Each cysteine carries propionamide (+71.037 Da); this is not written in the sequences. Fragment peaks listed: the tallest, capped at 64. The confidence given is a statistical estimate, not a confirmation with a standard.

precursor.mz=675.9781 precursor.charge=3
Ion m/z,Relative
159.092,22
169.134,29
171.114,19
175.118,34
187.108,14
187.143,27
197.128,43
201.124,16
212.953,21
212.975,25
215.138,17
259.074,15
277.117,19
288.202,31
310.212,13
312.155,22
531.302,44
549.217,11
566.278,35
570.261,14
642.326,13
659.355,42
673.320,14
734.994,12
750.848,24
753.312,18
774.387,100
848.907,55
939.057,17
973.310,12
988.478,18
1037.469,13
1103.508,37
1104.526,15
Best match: EM[+15.9949]FEVTGLDDVDQGWLR
Confidence in the match: 0.99
Modified residues: oxidation on M2 | Molecular formula: C88H132N22O31S | Calculated monoisotopic mass: 2024.9150 Da | Explained intensity: 48% | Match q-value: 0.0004 | Protein: Chitinase domain-containing protein 1 (CHID1, Q5EAB4) | Residues: 119-135 | Observed mass: 2024.912 Da
Matched peaks: y6 774.387, y4 531.302, y5 659.355, y9 1103.508, y1 175.118, y2 288.202, immonium W 159.092, internal GL 171.114, internal FE 277.117, b6 753.312, y8 988.478, internal VT 201.124, b2-H2O 259.074

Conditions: This one is from Bos taurus. Sample details: strain: German Holstein; material: kidney cortex and medulla; medium: total mixed ration, 15% crude protein. The sample was digested using trypsin. Recorded on Q Exactive HF.